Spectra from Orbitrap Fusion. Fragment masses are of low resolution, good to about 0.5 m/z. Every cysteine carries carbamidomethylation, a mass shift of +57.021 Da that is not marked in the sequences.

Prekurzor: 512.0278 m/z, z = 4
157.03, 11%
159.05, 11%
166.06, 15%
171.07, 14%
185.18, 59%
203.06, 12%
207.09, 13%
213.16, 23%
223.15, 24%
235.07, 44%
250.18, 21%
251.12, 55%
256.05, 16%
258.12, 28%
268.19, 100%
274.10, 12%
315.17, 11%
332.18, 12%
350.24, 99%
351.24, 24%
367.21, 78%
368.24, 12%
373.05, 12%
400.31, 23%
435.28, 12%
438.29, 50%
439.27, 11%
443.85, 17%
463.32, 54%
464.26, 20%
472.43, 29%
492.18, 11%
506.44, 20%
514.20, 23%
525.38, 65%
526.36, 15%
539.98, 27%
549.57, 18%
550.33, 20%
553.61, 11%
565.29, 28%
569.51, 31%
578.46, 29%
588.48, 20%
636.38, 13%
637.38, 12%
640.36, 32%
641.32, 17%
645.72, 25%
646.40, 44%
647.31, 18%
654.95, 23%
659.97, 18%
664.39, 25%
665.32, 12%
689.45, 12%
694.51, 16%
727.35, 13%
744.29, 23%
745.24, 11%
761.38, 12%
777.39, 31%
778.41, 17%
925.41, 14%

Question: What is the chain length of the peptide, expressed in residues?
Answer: Residues: 19.

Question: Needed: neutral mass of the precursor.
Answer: From (m/z − 1.00728) × 4 we get 2044.082 Da.

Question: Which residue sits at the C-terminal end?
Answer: K (lysine).

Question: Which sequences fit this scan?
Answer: VIHLSNLPHSGYSDSAVLK(+8.01) - 0.99

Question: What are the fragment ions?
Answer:
* 268.19 = y2
* 367.21 = y3
* 438.29 = y4
* 525.38 = y5
* 640.36 = y6
* 727.35 = y7
* 213.16 = b2
* 350.24 = b3
* 463.32 = b4
* 550.33 = b5
* 664.39 = b6
* 777.39 = b7
* 506.44 = b9++
* 578.46 = b11++
* 659.97 = b12++
* 761.38 = b14++
* 250.18 = y2-H2O
* 646.40 = b6-H2O
* 569.51 = b11-H2O++
* 694.51 = b13-H2O++
* 185.18 = a2
* 435.28 = a4
* 636.38 = a6
* 351.24 = b3 iso1
* 368.24 = y3 iso1
* 439.27 = y4 iso1
* 464.26 = b4 iso1
* 526.36 = y5 iso1
* 641.32 = y6 iso1
* 665.32 = b6 iso1
* 778.41 = b7 iso1

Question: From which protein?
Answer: Matrin-3 (MATR3, P43243), residues 497 to 515.

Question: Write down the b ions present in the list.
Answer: b2, b3, b4, b5, b6, b7, b9, b11, b12 and b14.

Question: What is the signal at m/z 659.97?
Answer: The ion at m/z 659.97 is b12++, corresponding to the first 12 residues (VIHLSNLPHSGY), charge 2+.